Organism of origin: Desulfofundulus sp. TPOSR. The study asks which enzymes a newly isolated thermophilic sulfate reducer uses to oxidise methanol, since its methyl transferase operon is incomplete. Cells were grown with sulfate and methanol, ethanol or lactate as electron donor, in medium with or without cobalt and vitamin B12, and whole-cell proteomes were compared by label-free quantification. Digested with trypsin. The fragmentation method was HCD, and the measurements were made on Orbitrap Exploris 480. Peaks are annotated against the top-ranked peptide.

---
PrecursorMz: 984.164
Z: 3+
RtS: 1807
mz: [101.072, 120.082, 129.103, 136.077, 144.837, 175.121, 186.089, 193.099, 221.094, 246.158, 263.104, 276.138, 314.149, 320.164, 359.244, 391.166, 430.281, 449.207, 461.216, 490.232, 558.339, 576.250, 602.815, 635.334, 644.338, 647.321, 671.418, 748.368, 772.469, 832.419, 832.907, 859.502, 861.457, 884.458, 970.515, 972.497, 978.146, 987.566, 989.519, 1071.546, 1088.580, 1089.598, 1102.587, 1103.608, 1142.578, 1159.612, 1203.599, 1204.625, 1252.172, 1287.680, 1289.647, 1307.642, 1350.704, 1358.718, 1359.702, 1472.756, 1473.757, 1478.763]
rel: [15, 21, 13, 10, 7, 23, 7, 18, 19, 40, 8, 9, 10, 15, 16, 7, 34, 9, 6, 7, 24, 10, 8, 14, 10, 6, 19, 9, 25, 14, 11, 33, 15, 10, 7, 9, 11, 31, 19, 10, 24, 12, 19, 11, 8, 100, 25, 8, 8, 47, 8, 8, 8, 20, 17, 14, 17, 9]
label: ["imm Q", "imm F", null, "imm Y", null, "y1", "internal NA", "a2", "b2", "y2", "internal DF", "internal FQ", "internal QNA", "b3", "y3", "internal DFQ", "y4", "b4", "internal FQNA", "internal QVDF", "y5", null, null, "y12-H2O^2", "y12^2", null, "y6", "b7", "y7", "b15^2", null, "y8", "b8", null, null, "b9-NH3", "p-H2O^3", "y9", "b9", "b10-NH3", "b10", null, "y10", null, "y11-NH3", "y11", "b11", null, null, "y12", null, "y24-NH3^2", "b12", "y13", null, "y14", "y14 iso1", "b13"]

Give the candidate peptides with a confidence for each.
GYVEGKNLQVDFQNAQGDQSTLQAIAR (prob. 0.99)

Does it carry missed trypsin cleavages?
Missed cleavage count: 1; located after K6.

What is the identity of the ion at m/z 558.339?
mz=558.339; ion=y5; description=the last 5 residues (QAIAR), charge 1+

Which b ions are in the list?
b2, b3, b4, b7, b8, b9, b10, b11, b12, b13 and b15.